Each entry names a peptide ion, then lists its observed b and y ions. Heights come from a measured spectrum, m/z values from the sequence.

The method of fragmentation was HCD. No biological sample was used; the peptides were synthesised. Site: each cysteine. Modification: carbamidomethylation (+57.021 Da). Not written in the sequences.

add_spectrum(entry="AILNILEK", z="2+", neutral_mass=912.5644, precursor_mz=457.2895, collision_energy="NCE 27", Mz=np.array([147.113, 185.128, 276.155, 298.213, 365.229, 389.239, 412.255, 421.771, 502.324, 616.366, 729.451, 842.535]), ab=np.array([20, 230, 40, 20, 40, 60, 10, 30, 50, 220, 1000, 20]), assignment=["y1", "b2", "y2", "b3", "y6^2", "y3", "b4", "y7^2", "y4", "y5", "y6", "y7"])

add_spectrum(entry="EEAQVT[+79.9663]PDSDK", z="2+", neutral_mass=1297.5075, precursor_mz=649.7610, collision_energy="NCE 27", Mz=np.array([147.113, 259.092, 330.130, 349.172, 458.188, 464.199, 485.200, 520.718, 561.251, 742.266, 841.334, 969.392, 1040.430]), ab=np.array([130, 350, 80, 140, 110, 90, 180, 190, 1000, 800, 830, 90, 530]), assignment=["y1", "b2", "b3", "y3", "b4", "y4", "y8^2", "y9^2", "y5", "y6", "y7", "y8", "y9"])

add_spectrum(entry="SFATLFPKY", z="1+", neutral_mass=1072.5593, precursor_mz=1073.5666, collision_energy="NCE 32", Mz=np.array([235.108, 306.145, 310.176, 407.229, 520.277, 554.297, 667.345, 768.429, 839.466]), ab=np.array([180, 210, 330, 1000, 210, 400, 100, 50, 30]), assignment=["b2", "b3", "y2", "y3", "b5", "y4", "b6", "y6", "y7"])

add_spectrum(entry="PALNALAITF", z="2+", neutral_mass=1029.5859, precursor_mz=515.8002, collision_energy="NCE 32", Mz=np.array([166.086, 169.097, 267.134, 282.181, 380.218, 396.224, 467.261, 580.345, 651.382, 764.466]), ab=np.array([1000, 130, 860, 110, 30, 150, 340, 290, 540, 80]), assignment=["y1", "b2", "y2", "b3", "y3", "b4", "b5", "b6", "b7", "b8"])